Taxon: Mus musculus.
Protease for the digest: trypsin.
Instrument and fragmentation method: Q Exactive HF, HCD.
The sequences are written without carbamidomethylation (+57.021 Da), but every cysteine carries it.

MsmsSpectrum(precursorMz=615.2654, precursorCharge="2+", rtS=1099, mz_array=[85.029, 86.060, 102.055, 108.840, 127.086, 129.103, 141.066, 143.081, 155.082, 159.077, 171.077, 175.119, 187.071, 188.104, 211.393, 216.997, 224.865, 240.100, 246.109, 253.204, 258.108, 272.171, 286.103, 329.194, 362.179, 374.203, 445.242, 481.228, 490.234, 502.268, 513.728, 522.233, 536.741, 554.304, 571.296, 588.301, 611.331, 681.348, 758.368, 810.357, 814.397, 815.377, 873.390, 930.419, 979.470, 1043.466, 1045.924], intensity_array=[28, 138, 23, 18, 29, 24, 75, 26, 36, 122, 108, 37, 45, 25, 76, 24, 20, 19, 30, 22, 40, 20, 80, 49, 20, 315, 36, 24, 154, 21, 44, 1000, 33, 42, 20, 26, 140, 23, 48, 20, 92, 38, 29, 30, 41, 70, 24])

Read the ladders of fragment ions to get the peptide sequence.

Neutral precursor mass: 1228.516 Da, from m/z 615.2654 at charge 2+.

y ions in order from the C-terminus, measured from water plus a proton (19.018):
y1 175.119: +156.101 = R
y2 272.171: +97.052 = P
y3 329.194: +57.023 = G
y5 554.304: +225.110 = a gap that may be P + Q (this step gives no order)
y6 611.331: +57.027 = G
y7 758.368: +147.037 = M(+15.99)
y8 873.390: +115.022 = D
y9 930.419: +57.029 = G
y10 1043.466: +113.047 = P(+15.99)
Going from the last y ion to the whole peptide (MH+): 186.06 = a gap that may be A + D, or E + G (this step gives no order)

Reading, N- to C-terminus: (186.06 Da)P(ox)GDM(ox)G(225.110 Da)GPR (unresolved stretches are given as masses).

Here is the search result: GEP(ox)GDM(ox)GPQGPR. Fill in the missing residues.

186.06: GE, 186.064 by calculation
225.110: PQ, 225.111 by calculation
The whole peptide comes to 1228.514 Da, against 1228.516 measured.

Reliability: 90%
Fragment annotation: 102.055 -> imm(E), 127.086 -> int GP-CO, 143.081 -> int P(ox)G-CO, 155.082 -> int GP, 159.077 -> a2, 171.077 -> int P(ox)G, 175.119 -> y1, 187.071 -> b2, 272.171 -> y2, 286.103 -> int P(ox)GD, 329.194 -> y3, 490.234 -> y10-CH4SO++, 513.728 -> y10-NH3++, 522.233 -> y10++, 554.304 -> y5, 611.331 -> y6, 758.368 -> y7, 873.390 -> y8, 930.419 -> y9, 1043.466 -> y10